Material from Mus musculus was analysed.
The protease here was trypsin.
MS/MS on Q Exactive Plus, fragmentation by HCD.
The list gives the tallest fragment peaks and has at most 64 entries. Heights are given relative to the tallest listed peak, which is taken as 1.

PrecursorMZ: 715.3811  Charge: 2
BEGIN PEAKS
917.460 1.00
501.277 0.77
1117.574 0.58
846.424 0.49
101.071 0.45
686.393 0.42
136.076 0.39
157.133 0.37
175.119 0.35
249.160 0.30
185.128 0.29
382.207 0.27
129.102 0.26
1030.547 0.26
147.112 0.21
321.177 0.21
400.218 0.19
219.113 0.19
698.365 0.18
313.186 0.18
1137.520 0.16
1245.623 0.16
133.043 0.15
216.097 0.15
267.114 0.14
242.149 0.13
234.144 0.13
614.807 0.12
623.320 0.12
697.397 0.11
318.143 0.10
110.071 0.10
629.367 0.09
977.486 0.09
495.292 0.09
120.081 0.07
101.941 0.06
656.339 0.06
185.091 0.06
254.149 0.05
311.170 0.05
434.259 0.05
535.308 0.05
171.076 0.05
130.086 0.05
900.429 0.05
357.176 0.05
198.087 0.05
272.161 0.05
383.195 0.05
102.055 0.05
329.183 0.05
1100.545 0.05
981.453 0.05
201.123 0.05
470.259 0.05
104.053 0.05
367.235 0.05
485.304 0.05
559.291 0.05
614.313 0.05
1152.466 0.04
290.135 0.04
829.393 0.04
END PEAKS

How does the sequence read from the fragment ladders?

Precursor: m/z 715.3811; charge: 2+; neutral mass: 1428.748 Da.

The y ladder begins at 19.018 (water plus a proton) and is read from the C-terminus:
y1 175.119: +156.101 = R
y? 501.277: +326.158 = an unassigned stretch
y? 629.367: +128.090 = K
y? 686.393: +57.026 = G
y? 846.424: +160.031 = C(+57.02)
y? 917.460: +71.036 = A
y? 1030.547: +113.087 = L/I
y? 1117.574: +87.027 = S
y? 1245.623: +128.049 = Q
From the final y ion to the full peptide (MH+): 184.13 = tentatively A + L/I, order unknown

b fragments, read from the N-terminus, starting with one proton (1.007):
b2 185.128: +184.121 = tentatively A + L/I, order unknown
b3 313.186: +128.058 = Q
b4 400.218: +87.032 = S

From these steps alone: [184.121 Da]QSLAC[+57.0215]GK[326.158 Da]R. I and L are not distinguished.

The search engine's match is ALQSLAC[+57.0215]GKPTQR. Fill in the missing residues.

184.121: AL, 184.121 by calculation
326.158: PTQ, 326.159 by calculation
Total: 1428.751 Da calculated, 1428.748 Da from the precursor.

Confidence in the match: almost certain, 99%
Matched peaks:
101.07  imm Q
133.04  imm C(cam)
157.13  a2
175.12  y1
185.13  b2
198.09  int QS-H2O
201.12  int SL
216.10  int QS
242.15  int LQ
254.15  int SLA-H2O
272.16  int SLA
311.17  int LQS-H2O
313.19  b3
329.18  int LQS
382.21  b4-H2O
383.20  b4-NH3
400.22  b4
495.29  b5-H2O
501.28  y4
559.29  y10++
614.31  y11-H2O++
614.81  y11-NH3++
623.32  y11++
629.37  y5
686.39  y6
829.39  y7-NH3
846.42  y7
900.43  y8-NH3
917.46  y8
1030.55  y9
1100.55  y10-NH3
1117.57  y10
1245.62  y11
Probable co-eluting peptide: YMC[+57.0215]ENQATISSK, charge 2, m/z 716.32; its peaks: y1 147.11, y2 234.14, y3 321.18, y4 434.26, y5 535.31, y9 977.49, y10 1137.52